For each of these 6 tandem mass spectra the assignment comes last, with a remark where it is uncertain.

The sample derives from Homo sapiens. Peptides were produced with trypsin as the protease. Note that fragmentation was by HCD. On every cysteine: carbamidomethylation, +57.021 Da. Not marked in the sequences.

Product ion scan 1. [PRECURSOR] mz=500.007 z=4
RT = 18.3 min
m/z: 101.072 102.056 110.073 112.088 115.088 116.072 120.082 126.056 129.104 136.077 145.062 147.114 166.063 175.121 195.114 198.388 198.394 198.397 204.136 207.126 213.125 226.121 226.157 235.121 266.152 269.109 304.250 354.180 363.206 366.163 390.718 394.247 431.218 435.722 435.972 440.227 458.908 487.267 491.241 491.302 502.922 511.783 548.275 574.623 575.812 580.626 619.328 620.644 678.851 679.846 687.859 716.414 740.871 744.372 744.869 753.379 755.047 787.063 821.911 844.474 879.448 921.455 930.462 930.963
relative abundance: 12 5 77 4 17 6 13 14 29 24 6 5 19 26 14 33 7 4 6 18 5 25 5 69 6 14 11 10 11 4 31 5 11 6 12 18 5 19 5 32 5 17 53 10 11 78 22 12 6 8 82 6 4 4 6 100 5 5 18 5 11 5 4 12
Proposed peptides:
1) SGLPHMHSQLEHRPSQR, 0.99
PTMs: none | Protein's organism: Homo sapiens
Interpreted peaks: imm(Q) 101.072 | imm(E) 102.056 | imm(H) 110.073 | imm(R-NH3) 112.088 | b(2) 145.062 | y(1) 175.121 | int. PH-CO 207.126 | int. PH 235.121 | int. HM 269.109 | int. PHM 366.163 | y(6)^2 390.718 | y(14)^4 435.722 | y(14)^4 iso1 435.972 | y(11)^3 458.908 | y(4) 487.267 | y(8)^2 511.783 | y(13)^3 548.275 | y(9)^2 575.812 | y(14)^3 580.626 | y(10)^2 619.328 | y(11)-H2O^2 678.851 | y(11)^2 687.859 | y(12)-H2O^2 744.372 | y(12)-NH3^2 744.869 | y(12)^2 753.379 | y(13)^2 821.911

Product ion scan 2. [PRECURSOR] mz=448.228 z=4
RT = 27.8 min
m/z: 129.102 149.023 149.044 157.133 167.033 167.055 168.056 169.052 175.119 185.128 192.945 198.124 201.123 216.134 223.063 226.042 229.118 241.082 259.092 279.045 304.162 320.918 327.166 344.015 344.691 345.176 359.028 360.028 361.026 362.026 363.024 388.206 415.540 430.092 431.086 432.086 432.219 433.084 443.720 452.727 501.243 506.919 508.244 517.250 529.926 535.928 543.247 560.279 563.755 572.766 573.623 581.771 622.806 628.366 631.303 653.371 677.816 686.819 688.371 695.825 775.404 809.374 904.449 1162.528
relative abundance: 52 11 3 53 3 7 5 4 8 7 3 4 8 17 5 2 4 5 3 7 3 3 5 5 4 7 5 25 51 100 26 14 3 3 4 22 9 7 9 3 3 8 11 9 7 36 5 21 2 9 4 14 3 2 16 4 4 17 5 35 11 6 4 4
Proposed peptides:
1) AISKEVEEESKQQER, 0.99
PTMs: none | Protein's organism: Homo sapiens
Interpreted peaks: a(2) 157.133 | y(1) 175.119 | b(2) 185.128 | int. SK-H2O 198.124 | int. IS 201.123 | int. SK 216.134 | int. EV 229.118 | int. EE-H2O 241.082 | int. EE 259.092 | y(2) 304.162 | int. SKE-H2O 327.166 | y(5)^2 344.691 | int. SKE 345.176 | y(6)^2 388.206 | y(3) 432.219 | y(7)^2 452.727 | y(12)^3 506.919 | y(8)^2 517.250 | y(13)^3 535.928 | y(4)-NH3 543.247 | y(4) 560.279 | y(9)-H2O^2 572.766 | y(14)^3 573.623 | y(9)^2 581.771 | b(6) 628.366 | y(10)^2 631.303 | y(11)-H2O^2 686.819 | y(5) 688.371 | y(11)^2 695.825 | y(6) 775.404 | y(7) 904.449 | y(9) 1162.528

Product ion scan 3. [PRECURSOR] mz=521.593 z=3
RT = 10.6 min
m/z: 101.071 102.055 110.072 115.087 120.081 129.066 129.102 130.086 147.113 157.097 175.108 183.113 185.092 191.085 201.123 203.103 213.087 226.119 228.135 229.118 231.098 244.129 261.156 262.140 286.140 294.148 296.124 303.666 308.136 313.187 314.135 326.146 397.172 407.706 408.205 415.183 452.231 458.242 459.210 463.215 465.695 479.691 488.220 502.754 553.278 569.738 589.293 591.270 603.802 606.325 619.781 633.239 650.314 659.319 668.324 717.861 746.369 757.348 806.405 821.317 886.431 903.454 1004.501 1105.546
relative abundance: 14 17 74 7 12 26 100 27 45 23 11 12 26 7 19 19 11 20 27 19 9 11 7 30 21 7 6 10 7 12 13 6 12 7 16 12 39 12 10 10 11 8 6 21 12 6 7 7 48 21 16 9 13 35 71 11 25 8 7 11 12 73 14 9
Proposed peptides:
1) AGVETTTPSKQSNN(+0.98)K, 0.60
2) AGVETTTPSKQSN(+0.98)NK, 0.35
Interpreted peaks under the best match: a(2) 101.071 | imm(E) 102.055 | b(2) 129.066 | y(1)-H2O 129.102 | y(1)-NH3 130.086 | y(1) 147.113 | int. GV 157.097 | int. TT-CO 175.108 | int. PS 185.092 | int. VE-CO 201.123 | int. TT 203.103 | int. ET-H2O 213.087 | b(3) 228.135 | int. VE 229.118 | int. ET 231.098 | y(2)-H2O 244.129 | y(2) 262.140 | int. GVE 286.140 | int. PSK 313.187 | y(8)^2 452.231 | y(4) 463.215 | y(9)^2 502.754 | y(10)^2 553.278 | y(5) 591.270 | y(11)^2 603.802 | y(12)-H2O^2 659.319 | y(12)^2 668.324 | y(13)^2 717.861 | y(14)^2 746.369 | y(7) 806.405 | y(8)-NH3 886.431 | y(8) 903.454 | y(9) 1004.501 | y(10) 1105.546

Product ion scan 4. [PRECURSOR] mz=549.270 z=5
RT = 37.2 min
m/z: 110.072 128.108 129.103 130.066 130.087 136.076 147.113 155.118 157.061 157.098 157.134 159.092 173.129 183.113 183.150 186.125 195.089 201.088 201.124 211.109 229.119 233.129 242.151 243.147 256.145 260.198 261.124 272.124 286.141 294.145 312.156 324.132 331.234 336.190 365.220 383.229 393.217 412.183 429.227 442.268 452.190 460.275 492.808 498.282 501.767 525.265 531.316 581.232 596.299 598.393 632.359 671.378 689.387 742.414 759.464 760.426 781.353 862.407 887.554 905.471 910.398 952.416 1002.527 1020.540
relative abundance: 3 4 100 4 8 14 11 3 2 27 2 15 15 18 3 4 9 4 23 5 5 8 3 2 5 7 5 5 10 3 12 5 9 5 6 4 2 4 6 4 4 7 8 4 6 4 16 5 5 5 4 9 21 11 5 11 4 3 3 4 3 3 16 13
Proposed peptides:
1) GVEVTVGHEQEEGGKWPYAGTAEAIK, 0.90
PTMs: none | Protein's organism: Homo sapiens
Interpreted peaks: imm(H) 110.072 | a(2) 129.103 | y(1)-NH3 130.087 | imm(Y) 136.076 | y(1) 147.113 | b(2) 157.098 | imm(W) 159.092 | int. VT-CO 173.129 | int. VT-H2O 183.113 | int. GK 186.125 | int. GH 195.089 | int. AE 201.088 | int. VT 201.124 | int. VE-H2O 211.109 | int. VE 229.119 | int. PY-CO 233.129 | int. GGK 243.147 | y(2) 260.198 | int. PY 261.124 | int. AEA 272.124 | b(3) 286.141 | int. GHE 324.132 | y(3) 331.234 | y(7)-H2O^2 336.190 | int. GGKW 429.227 | y(4)-H2O 442.268 | int. GHEQ 452.190 | y(4) 460.275 | y(10)-H2O^2 501.767 | y(5) 531.316 | y(6) 632.359 | y(7)-H2O 671.378 | y(7) 689.387 | y(8)-H2O 742.414 | y(8) 760.426 | y(9)-H2O 905.471 | y(10)-H2O 1002.527 | y(10) 1020.540

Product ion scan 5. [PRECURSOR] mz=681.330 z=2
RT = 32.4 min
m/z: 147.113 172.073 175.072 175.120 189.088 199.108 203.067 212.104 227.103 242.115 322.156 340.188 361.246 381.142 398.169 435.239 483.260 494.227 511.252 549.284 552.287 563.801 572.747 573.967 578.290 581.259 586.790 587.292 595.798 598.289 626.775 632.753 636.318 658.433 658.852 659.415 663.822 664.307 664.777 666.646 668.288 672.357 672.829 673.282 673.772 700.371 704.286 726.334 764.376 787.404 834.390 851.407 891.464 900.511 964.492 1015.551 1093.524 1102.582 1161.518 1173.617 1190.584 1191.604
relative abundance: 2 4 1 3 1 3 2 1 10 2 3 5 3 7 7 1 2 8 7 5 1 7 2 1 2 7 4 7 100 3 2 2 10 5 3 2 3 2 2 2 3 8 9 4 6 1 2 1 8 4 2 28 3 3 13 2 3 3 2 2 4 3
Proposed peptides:
1) GNPELSQSNLM(+15.99)R, 0.99
PTMs: oxidation on M11 | Protein's organism: Homo sapiens
Interpreted peaks: b(2) 172.073 | y(1) 175.120 | int. PE-CO 199.108 | int. NP 212.104 | int. PE 227.103 | y(2) 322.156 | int. PEL 340.188 | b(4)-NH3 381.142 | b(4) 398.169 | y(3) 435.239 | a(5) 483.260 | b(5)-NH3 494.227 | b(5) 511.252 | y(4) 549.284 | y(10)-CH4SO^2 563.801 | b(6)-NH3 581.259 | y(10)-H2O^2 586.790 | y(10)^2 595.798 | b(6) 598.289 | y(5) 636.318 | y(6) 764.376 | y(7)-CH4SO 787.404 | y(7) 851.407 | y(8) 964.492 | y(9) 1093.524 | y(10) 1190.584

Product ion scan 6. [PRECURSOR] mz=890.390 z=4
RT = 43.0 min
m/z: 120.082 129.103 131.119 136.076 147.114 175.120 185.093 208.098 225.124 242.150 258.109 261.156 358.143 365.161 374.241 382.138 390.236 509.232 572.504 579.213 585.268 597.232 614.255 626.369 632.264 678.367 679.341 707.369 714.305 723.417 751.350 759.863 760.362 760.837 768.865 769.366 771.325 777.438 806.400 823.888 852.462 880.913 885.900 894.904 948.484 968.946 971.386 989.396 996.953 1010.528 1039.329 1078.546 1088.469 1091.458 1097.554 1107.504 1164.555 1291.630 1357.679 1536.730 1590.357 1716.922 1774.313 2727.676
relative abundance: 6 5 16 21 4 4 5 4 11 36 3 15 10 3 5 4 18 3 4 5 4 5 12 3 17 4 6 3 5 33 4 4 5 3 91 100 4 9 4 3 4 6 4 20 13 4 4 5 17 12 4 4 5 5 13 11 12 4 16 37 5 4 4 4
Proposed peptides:
1) QGSGSSQPMEVQEGYGFGSGDDPYSSAEPHVSGVK via the M+1 peak, 0.85
2) QGSGSSQPMEVQ(+0.98)EGYGFGSGDDPYSSAEPHVSGVK, 0.05
PTMs: none | Protein's organism: Homo sapiens
Interpreted peaks under the best match: imm(F) 120.082 | y(1)-H2O 129.103 | imm(Y) 136.076 | y(1) 147.114 | int. PME 358.143 | y(4) 390.236 | int. PMEVQ 585.268 | b(7)-H2O 614.255 | y(6) 626.369 | b(7) 632.264 | y(13)^2 679.341 | y(7) 723.417 | y(8) 852.462 | y(18)^2 894.904 | b(10)-H2O 971.386 | b(10) 989.396 | y(20)^2 996.953 | y(10) 1010.528 | b(11) 1088.469 | y(11) 1097.554 | y(13) 1357.679